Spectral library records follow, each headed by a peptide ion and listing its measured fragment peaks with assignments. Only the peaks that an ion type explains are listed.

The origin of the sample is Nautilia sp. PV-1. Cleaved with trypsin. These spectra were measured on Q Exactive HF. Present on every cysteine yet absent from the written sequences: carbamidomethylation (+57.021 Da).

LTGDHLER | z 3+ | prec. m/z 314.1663
110.07; 40 immonium H
112.09; 4 immonium R-NH3
131.08; 10 int(TG-CO)
141.07; 2 int(TG-H2O)
158.09; 5 y(1)-NH3
159.08; 10 int(TG)
175.12; 51 y(1)
187.14; 14 a(2)
215.14; 6 b(2)
223.15; 4 int(HL-CO)
225.10; 4 int(DH-CO)
251.15; 6 int(HL)
253.09; 10 int(DH)
256.09; 4 int(TGD-H2O)
274.10; 5 int(TGD)
277.66; 100 y(4)(2+)
287.13; 4 y(2)-NH3
304.16; 38 y(2)
310.11; 14 int(GDH)
326.16; 10 y(5)-H2O(2+)
335.17; 26 y(5)(2+)
354.67; 24 y(6)-H2O(2+)
363.68; 66 y(6)(2+)
400.22; 4 y(3)-NH3
405.20; 24 y(7)-H2O(2+)
411.16; 8 int(TGDH)
414.20; 60 y(7)(2+)
417.24; 80 y(3)
423.20; 4 int(GDHL)
496.25; 4 a(5)
524.24; 4 b(5)
537.28; 3 y(4)-NH3
554.30; 45 y(4)
669.33; 16 y(5)
708.34; 3 y(6)-H2O
726.35; 18 y(6)
Reliability: high, 99%

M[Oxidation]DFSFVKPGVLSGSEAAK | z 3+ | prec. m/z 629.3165
120.08; 27 immonium F
129.10; 67 y(1)-H2O
130.09; 4 y(1)-NH3
147.11; 9 y(1)
155.08; 5 int(PG)
199.07; 22 b(2)-CH4SO
200.14; 3 y(2)-H2O
201.12; 5 y(2)-NH3
207.11; 13 int(FS-CO)
218.15; 9 y(2)
228.17; 13 int(VK)
235.11; 19 int(FS)
245.06; 4 b(2)-H2O
254.15; 13 int(PGV)
263.07; 49 b(2)
289.19; 8 y(3)
334.18; 3 int(SFV)
346.14; 12 b(3)-CH4SO
364.16; 15 int(FSF-H2O)
367.23; 3 int(PGVL)
382.17; 5 int(FSF)
382.25; 4 int(VKPG)
392.13; 4 b(3)-H2O
410.14; 23 b(3)
508.27; 18 y(11)(2+)
562.28; 11 y(6)
572.32; 29 y(12)(2+)
649.31; 34 y(7)
679.30; 3 b(6)-CH4SO
695.39; 11 y(14)(2+)
738.90; 23 y(15)(2+)
762.40; 23 y(8)
812.44; 8 y(16)(2+)
861.46; 3 y(9)
869.95; 9 y(17)(2+)
918.48; 13 y(10)
997.52; 4 y(11)-H2O
1015.54; 100 y(11)
1143.63; 10 y(12)
Reliability: high, 99%

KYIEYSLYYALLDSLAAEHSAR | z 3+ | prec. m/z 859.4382
136.08; 91 immonium Y
201.12; 11 int(SL)
333.19; 9 y(3)
371.19; 15 y(7)(2+)
470.25; 35 y(4)
599.29; 16 y(5)
670.32; 30 y(6)
741.36; 100 y(7)
854.44; 14 y(8)
897.47; 16 b(7)
941.48; 41 y(9)
1056.51; 75 y(10)
1060.53; 41 b(8)
1169.59; 49 y(11)
1223.60; 11 b(9)
1294.63; 35 b(10)
1407.71; 17 b(11)
Reliability: high, 99%

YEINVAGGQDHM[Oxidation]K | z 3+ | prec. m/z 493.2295
102.06; 4 immonium E
110.07; 5 immonium H
129.10; 18 y(1)-H2O
130.09; 3 y(1)-NH3
136.08; 100 immonium Y
147.11; 11 y(1)
186.12; 25 int(NV-CO)
200.14; 3 int(IN-CO)
214.12; 10 int(NV)
228.13; 38 int(IN)
265.12; 61 a(2)
285.16; 3 int(NVA)
293.11; 32 b(2)
294.15; 3 y(2)
327.20; 10 int(INV)
339.17; 10 int(EIN-H2O)
357.18; 4 int(EIN)
367.21; 3 y(3)-CH4SO
394.67; 3 y(7)(2+)
406.20; 3 b(3)
430.19; 3 y(8)(2+)
431.21; 4 y(3)
520.24; 3 b(4)
619.31; 5 b(5)
724.34; 22 y(7)-CH4SO
731.32; 9 y(6)
788.33; 23 y(7)
795.37; 25 y(8)-CH4SO
859.37; 21 y(8)
894.44; 3 y(9)-CH4SO
958.44; 4 y(9)
Reliability: high, 99%